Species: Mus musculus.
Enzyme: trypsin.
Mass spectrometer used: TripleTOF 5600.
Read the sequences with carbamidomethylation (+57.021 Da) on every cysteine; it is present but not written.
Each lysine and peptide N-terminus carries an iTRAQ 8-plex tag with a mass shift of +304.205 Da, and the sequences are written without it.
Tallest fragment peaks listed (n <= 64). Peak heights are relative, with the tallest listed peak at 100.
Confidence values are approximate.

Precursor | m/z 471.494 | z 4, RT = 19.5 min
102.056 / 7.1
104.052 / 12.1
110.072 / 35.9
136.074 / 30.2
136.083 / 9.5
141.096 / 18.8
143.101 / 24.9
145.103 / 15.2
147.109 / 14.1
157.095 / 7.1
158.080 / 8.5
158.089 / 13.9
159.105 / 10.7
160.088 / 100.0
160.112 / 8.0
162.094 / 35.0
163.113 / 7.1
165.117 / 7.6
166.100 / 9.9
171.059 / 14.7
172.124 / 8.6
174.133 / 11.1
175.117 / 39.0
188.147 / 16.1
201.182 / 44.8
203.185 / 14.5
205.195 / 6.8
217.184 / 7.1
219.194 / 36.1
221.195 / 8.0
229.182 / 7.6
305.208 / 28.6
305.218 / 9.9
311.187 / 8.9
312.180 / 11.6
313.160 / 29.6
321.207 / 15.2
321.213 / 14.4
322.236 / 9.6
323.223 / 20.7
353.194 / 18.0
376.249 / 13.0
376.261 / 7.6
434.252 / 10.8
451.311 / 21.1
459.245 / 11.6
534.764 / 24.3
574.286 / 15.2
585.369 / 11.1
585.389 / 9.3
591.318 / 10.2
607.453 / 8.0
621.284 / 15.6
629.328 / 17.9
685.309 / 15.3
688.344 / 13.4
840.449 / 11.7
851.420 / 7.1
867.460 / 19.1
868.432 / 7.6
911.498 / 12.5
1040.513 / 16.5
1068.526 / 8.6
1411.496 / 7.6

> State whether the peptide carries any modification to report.
None to report.

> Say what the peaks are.
102.056: imm(E); 110.072: imm(H); 136.074: imm(Y); 158.089: y_1-NH3; 175.117: y_1; 312.180: y_2; 353.194: b_3 2+; 434.252: b_1; 459.245: y_3; 534.764: b_6 2+; 591.318: b_7 2+; 685.309: y_5-NH3; 688.344: b_3-NH3; 840.449: a_4; 851.420: b_4-NH3; 868.432: b_4; 1068.526: b_6

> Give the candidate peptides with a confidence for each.
1. ERDYAEIQDFHR (prob. 0.90)